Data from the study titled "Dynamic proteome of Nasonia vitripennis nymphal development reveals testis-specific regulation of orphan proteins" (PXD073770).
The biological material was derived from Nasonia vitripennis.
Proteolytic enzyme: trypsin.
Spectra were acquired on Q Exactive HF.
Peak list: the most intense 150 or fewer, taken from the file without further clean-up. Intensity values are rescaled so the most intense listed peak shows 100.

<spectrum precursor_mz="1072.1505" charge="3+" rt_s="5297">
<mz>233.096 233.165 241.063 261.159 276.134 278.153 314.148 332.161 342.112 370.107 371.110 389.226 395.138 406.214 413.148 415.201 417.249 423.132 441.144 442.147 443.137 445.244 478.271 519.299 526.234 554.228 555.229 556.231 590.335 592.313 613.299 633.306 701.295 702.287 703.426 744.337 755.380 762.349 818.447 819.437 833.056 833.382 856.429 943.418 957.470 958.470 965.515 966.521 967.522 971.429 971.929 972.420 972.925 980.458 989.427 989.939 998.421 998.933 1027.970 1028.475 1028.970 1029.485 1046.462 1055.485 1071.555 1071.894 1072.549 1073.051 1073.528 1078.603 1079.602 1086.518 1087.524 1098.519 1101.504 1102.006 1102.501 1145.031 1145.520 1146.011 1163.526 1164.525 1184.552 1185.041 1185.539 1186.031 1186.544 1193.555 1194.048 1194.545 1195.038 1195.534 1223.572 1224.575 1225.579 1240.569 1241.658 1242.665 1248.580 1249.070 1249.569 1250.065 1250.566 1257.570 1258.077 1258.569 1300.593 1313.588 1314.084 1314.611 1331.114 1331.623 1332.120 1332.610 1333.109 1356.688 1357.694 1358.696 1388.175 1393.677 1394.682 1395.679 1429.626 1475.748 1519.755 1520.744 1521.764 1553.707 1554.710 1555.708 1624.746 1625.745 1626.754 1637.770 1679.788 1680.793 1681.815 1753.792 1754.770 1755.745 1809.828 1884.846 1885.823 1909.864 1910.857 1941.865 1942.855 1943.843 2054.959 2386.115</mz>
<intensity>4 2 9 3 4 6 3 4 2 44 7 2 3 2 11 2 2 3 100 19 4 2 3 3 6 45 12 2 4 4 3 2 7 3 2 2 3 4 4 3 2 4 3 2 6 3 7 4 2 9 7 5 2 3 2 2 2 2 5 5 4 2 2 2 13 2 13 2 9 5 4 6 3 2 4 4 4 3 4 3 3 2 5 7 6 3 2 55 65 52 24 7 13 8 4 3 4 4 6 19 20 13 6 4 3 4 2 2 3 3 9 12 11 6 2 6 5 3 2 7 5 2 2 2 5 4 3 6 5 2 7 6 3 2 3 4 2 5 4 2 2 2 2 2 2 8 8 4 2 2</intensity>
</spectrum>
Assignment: C[+39.9949]PEALFQPSFLGMEAC[+57.0215]GIHETTYNSIMK, fair, 75%
Observed mass: 3213.430 Da
Peak annotations:
233.165: int. LF-CO
241.063: b(2)
261.159: int. LF
276.134: int. FQ
278.153: y(2)
314.148: int. PSF-H2O
332.161: int. PSF
342.112: a(3)
370.107: b(3)
371.110: b(3) 13C
413.148: a(4)
423.132: b(4)-H2O
441.144: b(4)
442.147: b(4) 13C
445.244: int. PSFL
478.271: y(4)
526.234: a(5)
554.228: b(5)
555.229: b(5) 13C
556.231: b(5) 13C2
592.313: y(5)
633.306: int. PSFLGM
701.295: b(6)
755.380: y(6)
856.429: y(7)
957.470: y(8)
958.470: y(8) 13C
971.429: y(17)++
971.929: y(17)++ 13C
1027.970: y(18)++
1028.475: y(18)++ 13C
1028.970: y(18)++ 13C2
1086.518: y(9)
1087.524: y(9) 13C
1101.504: y(19)++
1102.006: y(19)++ 13C
1102.501: y(19)++ 13C2
1145.031: y(20)++
1184.552: y(21)-H2O++
1193.555: y(21)++
1194.048: y(21)++ 13C
1194.545: y(21)++ 13C2
1195.038: y(21)++ 13C3
1223.572: y(10)
1224.575: y(10) 13C
1225.579: y(10) 13C2
1248.580: y(22)-H2O++
1249.070: y(22)-NH3++
1249.569: y(22)-NH3++ 13C
1250.065: y(22)-NH3++ 13C2
1250.566: y(22)-NH3++ 13C3
1257.570: y(22)++
1258.077: y(22)++ 13C
1258.569: y(22)++ 13C2
1313.588: b(12)-NH3
1331.114: y(23)++
1331.623: y(23)++ 13C
1332.120: y(23)++ 13C2
1332.610: y(23)++ 13C3
1393.677: y(12)
1394.682: y(12) 13C
1395.679: y(12) 13C2
1553.707: y(13)
1554.710: y(13) 13C
1555.708: y(13) 13C2
1624.746: y(14)
1625.745: y(14) 13C
1626.754: y(14) 13C2
1753.792: y(15)
1884.846: y(16)
1941.865: y(17)
1942.855: y(17) 13C
1943.843: y(17) 13C2
2054.959: y(18)
2386.115: y(21)